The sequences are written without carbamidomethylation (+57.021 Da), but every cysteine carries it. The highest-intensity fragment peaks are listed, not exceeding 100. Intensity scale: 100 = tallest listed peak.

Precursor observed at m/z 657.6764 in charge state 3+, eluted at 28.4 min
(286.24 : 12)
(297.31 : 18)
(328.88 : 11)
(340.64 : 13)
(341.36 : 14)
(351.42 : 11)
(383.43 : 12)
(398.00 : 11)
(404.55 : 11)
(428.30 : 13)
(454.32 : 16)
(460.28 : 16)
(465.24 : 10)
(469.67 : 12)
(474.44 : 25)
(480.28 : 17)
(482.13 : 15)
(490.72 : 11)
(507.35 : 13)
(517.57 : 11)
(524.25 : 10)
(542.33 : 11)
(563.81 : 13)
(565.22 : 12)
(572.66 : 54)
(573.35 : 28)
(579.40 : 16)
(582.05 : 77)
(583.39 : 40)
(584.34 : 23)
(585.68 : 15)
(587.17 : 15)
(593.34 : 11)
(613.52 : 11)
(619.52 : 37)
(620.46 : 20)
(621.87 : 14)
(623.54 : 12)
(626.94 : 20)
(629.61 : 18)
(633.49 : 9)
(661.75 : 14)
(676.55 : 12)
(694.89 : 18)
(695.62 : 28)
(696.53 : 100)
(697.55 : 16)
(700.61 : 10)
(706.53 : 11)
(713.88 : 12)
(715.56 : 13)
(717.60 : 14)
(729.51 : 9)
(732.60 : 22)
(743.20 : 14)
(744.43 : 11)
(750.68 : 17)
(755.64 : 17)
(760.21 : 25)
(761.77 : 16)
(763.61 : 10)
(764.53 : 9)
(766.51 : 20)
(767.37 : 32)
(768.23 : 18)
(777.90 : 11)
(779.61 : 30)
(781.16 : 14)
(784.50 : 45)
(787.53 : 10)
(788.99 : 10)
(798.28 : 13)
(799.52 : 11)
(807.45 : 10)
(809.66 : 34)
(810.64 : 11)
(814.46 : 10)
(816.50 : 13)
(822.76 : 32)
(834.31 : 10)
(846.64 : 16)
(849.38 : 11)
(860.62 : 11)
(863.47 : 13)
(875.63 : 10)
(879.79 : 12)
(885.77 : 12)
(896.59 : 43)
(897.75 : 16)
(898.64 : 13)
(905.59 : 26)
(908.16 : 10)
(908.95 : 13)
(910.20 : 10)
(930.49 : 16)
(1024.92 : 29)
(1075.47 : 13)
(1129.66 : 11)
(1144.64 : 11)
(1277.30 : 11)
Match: QGQIDNQYQSLLELGEK[+8.0142]
Confidence: 0.99
Mass error: +12.0 ppm
Share of listed intensity explained: 27%
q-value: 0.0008
From protein: Isoform 2 of Spectrin alpha chain, non-erythrocytic 1 (Sptan1, P16546-2)
Position in protein: 1046-1062
Observed mass: 1970.007 Da
Order not fixed by the main ion series: Q1-D5, N6-Q7, G15-K17
Peak identities:
mz,ion
696.53,y6
582.05,b10++
784.50,b7
896.59,y8
583.39,y5
809.66,y7
474.44,b8++
897.75,y8 isotope
697.55,y6 isotope
454.32,y4
341.36,y3
715.56,y12++
286.24,a3
542.33,b5
1144.64,b10-H2O
810.64,y7 isotope

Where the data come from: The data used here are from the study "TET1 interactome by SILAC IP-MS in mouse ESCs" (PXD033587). The material is from Mus musculus. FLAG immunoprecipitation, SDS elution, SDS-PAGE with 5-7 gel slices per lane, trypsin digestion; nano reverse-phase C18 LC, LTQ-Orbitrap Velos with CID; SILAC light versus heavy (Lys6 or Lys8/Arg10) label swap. Sample details: material: embryonic stem cells; silac mix: empty vector IP (light) vs Tet1 FLAG IP (heavy). The protease here was trypsin. Instrument used: LTQ Orbitrap Velos. Fragmentation used: CID. The fragment scans are low resolution (about ±0.5 m/z).